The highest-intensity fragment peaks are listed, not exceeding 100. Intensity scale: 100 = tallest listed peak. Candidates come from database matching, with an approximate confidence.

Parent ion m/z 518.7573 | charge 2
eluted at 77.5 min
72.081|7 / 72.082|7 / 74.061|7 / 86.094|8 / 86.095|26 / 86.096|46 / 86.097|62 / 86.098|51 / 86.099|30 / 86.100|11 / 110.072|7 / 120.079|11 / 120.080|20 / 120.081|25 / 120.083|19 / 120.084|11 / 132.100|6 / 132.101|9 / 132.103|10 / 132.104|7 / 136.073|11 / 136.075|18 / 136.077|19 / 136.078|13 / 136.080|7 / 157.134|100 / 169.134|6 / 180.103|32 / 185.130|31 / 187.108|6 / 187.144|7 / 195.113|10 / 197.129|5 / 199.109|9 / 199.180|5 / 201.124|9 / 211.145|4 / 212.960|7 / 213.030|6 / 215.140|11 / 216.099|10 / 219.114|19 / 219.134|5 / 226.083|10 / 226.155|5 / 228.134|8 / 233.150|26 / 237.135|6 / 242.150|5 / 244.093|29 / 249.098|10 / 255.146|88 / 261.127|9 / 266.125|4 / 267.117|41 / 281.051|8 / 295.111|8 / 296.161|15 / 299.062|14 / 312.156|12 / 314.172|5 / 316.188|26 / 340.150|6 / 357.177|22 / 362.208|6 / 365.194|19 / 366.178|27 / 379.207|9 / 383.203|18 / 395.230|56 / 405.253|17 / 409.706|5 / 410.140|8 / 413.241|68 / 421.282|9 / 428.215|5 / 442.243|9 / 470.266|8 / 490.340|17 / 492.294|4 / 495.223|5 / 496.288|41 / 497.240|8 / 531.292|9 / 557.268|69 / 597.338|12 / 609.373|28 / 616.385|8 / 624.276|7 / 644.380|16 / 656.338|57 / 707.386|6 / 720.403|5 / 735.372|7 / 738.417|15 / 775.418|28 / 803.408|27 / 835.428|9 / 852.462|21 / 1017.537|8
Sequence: YMDTLPPTV, 0.98
Elemental formula: C47H73N9O15S; Calculated monoisotopic mass: 1035.4947 Da; Backbone bonds with an ion: 5 of 8; Species: Homo sapiens; Stretches of unproven order: Y1-M2, T4-L5, T8-V9
Fragment assignments: imm V = 72.08; imm T = 74.06; imm L/I = 86.10; imm Y = 136.08; y2-18 = 201.12; y2 = 219.13; a2 = 267.12; b2 = 295.11; y3 = 316.19; y4-18 = 395.23; b3 = 410.14; y4 = 413.24; b5 = 624.28

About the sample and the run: The sample was taken from Homo sapiens. Enzyme: none (no digestion step). Acquired on orbitrap.